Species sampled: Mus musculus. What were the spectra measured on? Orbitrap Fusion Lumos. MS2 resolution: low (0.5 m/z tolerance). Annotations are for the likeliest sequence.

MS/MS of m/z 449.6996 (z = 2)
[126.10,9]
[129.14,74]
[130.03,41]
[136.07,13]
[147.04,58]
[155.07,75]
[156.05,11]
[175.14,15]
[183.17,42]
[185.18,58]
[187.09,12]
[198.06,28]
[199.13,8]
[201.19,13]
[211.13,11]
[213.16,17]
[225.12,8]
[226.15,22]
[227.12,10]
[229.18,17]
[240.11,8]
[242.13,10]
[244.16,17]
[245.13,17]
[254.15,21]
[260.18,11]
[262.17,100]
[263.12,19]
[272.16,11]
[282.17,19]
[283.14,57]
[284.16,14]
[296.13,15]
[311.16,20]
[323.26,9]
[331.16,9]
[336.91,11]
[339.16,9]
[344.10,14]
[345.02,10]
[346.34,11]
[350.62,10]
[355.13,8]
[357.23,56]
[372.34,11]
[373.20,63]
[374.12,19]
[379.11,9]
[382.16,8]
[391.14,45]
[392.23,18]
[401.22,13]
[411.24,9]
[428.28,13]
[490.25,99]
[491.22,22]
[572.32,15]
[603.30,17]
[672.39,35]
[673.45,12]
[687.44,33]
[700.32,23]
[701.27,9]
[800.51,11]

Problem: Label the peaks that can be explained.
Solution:
  147.04 y1 +K
  262.17 y2 +D
  391.14 y3 +E
  490.25 y4 +V
  603.30 y5 +I
  296.13 b3 +GAS(+79.97)
  244.16 y2-H2O
  245.13 y2-NH3
  373.20 y3-H2O
  672.39 y6-H3PO4
  198.06 b3-H3PO4
  311.16 b4-H3PO4
  129.14 b2 or y1-H2O
  491.22 y4 iso1
  673.45 y6-H3PO4 iso1

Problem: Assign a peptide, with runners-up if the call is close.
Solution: GAS(+79.97)IVEDK (prob. 99%)

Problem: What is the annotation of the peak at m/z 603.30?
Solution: The peak at m/z 603.30 is the ion y5, which here means the last 5 residues (IVEDK), charge 1+.

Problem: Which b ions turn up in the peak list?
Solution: b3.